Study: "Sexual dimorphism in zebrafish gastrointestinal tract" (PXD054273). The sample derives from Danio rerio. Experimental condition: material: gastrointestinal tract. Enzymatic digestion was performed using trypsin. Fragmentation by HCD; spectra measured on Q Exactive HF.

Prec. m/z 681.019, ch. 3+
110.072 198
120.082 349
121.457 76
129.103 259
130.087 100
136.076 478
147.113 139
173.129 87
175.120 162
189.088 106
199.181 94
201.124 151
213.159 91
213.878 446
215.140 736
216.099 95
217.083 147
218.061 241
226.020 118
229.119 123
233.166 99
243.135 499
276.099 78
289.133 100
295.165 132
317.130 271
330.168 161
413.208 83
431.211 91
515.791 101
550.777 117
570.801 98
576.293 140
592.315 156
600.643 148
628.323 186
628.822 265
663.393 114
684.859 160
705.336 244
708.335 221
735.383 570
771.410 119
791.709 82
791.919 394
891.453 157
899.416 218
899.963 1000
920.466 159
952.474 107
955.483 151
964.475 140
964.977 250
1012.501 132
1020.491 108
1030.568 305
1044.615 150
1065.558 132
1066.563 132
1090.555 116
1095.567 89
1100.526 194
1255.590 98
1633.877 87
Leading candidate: LESELTIDKLH[Carbamidomethyl]EWTNR (0.90)
Mods: carbamidomethylation on H11
Chemical formula: C89H141N25O30
Theoretical neutral mass: 2040.0276 Da
Share of listed intensity explained: 48%
Precursor neutral mass: 2040.035 Da
Order not fixed by the main ion series: I7-D8, W13-N15
Interpreted peaks: H immonium (110.072); y1 (175.120); internal ES-CO (189.088); internal ID-CO (201.124); a2 (215.140); internal TN (216.099); internal ES (217.083); internal ID (229.119); b2 (243.135); b3 (330.168); y8++ (570.801); y4 (576.293); y10++ (684.859); y5 (705.336); y11++ (735.383); y12++ (791.919); y14-NH3++ (891.453); y6 (899.416); y14++ (899.963); y15-H2O++ (955.483); y15++ (964.475); y15++ M+1 (964.977); y7 (1012.501)